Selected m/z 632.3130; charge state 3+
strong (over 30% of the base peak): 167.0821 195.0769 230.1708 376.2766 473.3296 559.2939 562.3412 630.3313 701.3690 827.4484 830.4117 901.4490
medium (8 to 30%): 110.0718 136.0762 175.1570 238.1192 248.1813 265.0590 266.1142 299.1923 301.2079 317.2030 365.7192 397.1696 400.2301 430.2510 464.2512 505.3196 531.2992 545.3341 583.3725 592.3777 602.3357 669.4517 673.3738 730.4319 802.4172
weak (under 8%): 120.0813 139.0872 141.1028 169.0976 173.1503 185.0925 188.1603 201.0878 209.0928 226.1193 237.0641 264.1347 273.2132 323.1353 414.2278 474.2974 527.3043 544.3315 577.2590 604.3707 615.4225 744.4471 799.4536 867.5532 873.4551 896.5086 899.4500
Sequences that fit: {"[TMT6plex]-AEEAAEAPS[Phospho]PAGEK[TMT6plex]": "high"}
Modifications: a TMT 6/10/11-plex tag on the N-terminus, phosphorylation on S9 and a TMT 6/10/11-plex tag on K14
Formula: C72[13C]8H130N17[15N]2O31P
Monoisotopic mass: 1893.9127 Da
Precursor mass error: +2.4 ppm
Explained intensity: 61%
Source protein: Msx2-interacting protein (Spen, Q62504)
Taxon: Mus musculus
Precursor neutral mass: 1893.917 Da
Stretches of unproven order: P8-S9, P10-A11
Assignments:
  830.4117 b6
  562.3412 y3
  230.1708 whole tag
  701.3690 b5
  630.3313 b4
  376.2766 y1
  559.2939 b3
  901.4490 b7
  730.4319 y5
  802.4172 a6
  430.2510 b2
  505.3196 y2
  265.0590 internal PS[Phospho]
  673.3738 a5
  301.2079 b1
  400.2301 y6-H3PO4^2
  602.3357 a4
  531.2992 a3
  365.7192 y5^2
  141.1028 internal AP-CO
  273.2132 a1
  799.4536 y6-H3PO4
  169.0976 internal AP
  544.3315 y3-H2O
  226.1193 internal PAG
  873.4551 a7
  896.5086 y7-H3PO4
  201.0878 internal EA
  237.0641 internal PS[Phospho]-CO

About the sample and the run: The sample derives from Mus musculus.